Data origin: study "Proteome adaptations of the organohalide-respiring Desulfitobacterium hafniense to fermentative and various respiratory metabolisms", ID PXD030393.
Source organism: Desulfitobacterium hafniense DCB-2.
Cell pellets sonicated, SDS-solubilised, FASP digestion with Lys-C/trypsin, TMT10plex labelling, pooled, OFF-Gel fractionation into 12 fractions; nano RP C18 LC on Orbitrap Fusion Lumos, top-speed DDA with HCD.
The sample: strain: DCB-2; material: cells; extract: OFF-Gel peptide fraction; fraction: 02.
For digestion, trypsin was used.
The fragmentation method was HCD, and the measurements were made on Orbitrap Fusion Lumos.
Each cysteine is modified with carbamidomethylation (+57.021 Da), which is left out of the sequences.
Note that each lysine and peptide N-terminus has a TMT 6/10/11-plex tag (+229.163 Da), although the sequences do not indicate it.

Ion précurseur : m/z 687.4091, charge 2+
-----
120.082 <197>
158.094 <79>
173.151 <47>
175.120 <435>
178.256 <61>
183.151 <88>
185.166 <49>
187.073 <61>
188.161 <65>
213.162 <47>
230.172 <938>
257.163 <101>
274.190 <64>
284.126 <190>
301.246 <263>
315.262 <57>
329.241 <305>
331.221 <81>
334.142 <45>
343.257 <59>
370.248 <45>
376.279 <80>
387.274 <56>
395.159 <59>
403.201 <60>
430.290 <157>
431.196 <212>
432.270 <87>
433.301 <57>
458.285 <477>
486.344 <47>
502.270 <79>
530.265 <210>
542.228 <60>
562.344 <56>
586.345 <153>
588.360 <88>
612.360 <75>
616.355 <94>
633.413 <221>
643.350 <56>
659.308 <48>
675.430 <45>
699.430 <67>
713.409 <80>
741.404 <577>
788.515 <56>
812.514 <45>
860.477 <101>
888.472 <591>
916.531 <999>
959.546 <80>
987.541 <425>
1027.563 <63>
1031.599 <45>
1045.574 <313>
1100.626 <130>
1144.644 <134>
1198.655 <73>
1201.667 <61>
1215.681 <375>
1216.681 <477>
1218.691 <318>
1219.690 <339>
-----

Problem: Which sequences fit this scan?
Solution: VEPGQ(+0.98)FVIVR (confident, 99%)

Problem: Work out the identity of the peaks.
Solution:
ion	m/z
F immonium	120.082
y(1)-NH3	158.094
y(1)	175.120
int VI-CO	185.166
int GQ(+0.98)	187.073
int VI	213.162
whole tag	230.172
y(2)-NH3	257.163
y(2)	274.190
int EPG	284.126
a(1)	301.246
b(1)	329.241
int GQ(+0.98)F	334.142
y(3)-NH3	370.248
y(3)	387.274
a(2)	430.290
int PGQ(+0.98)F	431.196
b(2)	458.285
y(4)	486.344
int PGQ(+0.98)FV	530.265
b(4)	612.360
y(5)	633.413
int PGQ(+0.98)FVI	643.350
a(5)	713.409
b(5)	741.404
a(6)	860.477
b(6)	888.472
y(8)	916.531
a(7)	959.546
b(7)	987.541
y(9)-H2O	1027.563
y(9)	1045.574
b(8)	1100.626

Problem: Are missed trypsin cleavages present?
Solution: Zero missed sites.

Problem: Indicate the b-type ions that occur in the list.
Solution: b1, b2, b4, b5, b6, b7 and b8.

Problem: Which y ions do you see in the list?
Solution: y1, y2, y3, y4, y5, y8 and y9.